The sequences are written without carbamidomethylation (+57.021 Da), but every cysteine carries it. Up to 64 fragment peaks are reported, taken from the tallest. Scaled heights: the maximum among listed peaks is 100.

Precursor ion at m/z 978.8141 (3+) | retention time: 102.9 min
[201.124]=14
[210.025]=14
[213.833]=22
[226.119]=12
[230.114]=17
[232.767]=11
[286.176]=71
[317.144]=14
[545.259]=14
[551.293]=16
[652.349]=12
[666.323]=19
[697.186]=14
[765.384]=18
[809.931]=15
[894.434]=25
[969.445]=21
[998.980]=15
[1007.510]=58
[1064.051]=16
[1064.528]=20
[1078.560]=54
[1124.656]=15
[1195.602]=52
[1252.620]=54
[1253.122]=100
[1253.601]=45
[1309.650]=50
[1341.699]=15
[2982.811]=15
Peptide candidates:
  TGASIDDFIQSVEHQNIALEVDAFGTR selected as M+1: 85%
Chemical formula: C127H197N35O45
Theoretical neutral mass: 2932.4203 Da
Bonds covered: 11 of 26
From protein: ABC-type organic anion transporter ABCA8 (ABCA8, O94911)
Position in protein: 921-947
Measured neutral mass: 2933.420 Da (M+1 peak)
Stretches of unproven order: T1-A3, D7-F8, I9-I17, A23-R27
Peak assignments: b_3 (230.114) | b_4 (317.144) | b_6 (545.259) | y_5 (551.293) | y_6 (666.323) | y_7 (765.384) | y_8 (894.434) | y_18-NH3^2 (998.980) | y_9 (1007.510) | y_19^2 (1064.051) | y_10 (1078.560) | y_22^2 (1252.620) | y_22^2 M+1 (1253.122)

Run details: The biological material was derived from Homo sapiens. Experimental condition: material: lung tissue; clinical group: lung adenocarcinoma tumor; method: nanoLC-MS/MS, Q Exactive Plus, data-dependent, label-free. Proteins were cut into peptides with trypsin. Fragmentation mode: HCD.